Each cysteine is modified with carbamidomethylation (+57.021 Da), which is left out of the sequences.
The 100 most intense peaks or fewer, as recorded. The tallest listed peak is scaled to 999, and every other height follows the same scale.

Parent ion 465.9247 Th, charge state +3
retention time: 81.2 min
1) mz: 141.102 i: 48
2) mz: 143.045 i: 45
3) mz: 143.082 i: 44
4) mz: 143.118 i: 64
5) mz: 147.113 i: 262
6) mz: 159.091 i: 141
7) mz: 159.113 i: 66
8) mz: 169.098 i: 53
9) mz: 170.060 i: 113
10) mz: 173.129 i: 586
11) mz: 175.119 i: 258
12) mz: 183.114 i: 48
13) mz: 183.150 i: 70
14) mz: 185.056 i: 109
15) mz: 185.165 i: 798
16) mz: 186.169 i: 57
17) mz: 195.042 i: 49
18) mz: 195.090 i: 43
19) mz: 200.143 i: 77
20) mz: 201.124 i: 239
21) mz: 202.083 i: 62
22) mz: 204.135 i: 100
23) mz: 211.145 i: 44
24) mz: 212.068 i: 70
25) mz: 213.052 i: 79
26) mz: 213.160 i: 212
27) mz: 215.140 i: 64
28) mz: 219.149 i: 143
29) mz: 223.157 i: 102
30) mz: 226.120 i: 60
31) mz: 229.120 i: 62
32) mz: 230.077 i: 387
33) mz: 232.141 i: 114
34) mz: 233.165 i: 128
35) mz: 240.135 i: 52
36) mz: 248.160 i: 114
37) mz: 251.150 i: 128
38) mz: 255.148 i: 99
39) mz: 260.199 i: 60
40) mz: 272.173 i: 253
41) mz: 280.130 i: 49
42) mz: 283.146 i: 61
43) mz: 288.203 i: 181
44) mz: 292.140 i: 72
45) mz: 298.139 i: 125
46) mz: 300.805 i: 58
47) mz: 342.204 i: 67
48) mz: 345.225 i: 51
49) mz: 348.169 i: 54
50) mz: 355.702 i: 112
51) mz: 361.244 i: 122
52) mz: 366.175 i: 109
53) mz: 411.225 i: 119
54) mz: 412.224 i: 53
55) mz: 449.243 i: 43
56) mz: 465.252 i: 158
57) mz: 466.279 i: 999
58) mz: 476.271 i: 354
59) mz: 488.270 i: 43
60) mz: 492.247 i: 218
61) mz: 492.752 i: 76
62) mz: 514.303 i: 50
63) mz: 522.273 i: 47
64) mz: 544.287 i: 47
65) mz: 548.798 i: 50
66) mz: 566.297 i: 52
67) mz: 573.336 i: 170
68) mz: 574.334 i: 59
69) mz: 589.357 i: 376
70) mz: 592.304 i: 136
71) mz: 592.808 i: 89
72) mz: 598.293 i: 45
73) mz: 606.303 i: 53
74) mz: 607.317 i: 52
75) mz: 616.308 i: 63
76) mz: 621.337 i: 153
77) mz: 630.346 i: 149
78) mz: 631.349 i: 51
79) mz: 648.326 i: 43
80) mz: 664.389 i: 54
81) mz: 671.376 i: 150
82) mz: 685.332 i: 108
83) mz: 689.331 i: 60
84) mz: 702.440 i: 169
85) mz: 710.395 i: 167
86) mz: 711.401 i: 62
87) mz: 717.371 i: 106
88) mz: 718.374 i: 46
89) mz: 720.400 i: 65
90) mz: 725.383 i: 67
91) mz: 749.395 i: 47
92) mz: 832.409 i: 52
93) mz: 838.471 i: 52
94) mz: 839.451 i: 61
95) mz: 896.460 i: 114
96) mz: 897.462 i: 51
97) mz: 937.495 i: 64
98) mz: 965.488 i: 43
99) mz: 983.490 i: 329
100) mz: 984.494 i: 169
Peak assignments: 147.113 -> y(1) +K, 725.383 -> y(7), 839.451 -> y(8) +N, 896.460 -> y(9) +G, 983.490 -> y(10) +S, 492.247 -> y(10) 2+, 548.798 -> y(11) 2+ +I, 671.376 -> b(7), 226.120 -> y(4)-NH3 2+, 965.488 -> y(10)-H2O, 710.395 -> b(8)-H2O, 492.752 -> y(10) 2+ M+1, 711.401 -> b(8)-H2O M+1, 897.462 -> y(9) M+1, 984.494 -> y(10) M+1
Peptide: VVTISGNGSIHSPK, 75%
Neutral mass: 1394.752 Da

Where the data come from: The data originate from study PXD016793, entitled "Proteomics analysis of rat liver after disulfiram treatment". Sample source (organism): Rattus norvegicus. The digestion used trypsin. MS instrument: Q Exactive | fragmentation: HCD.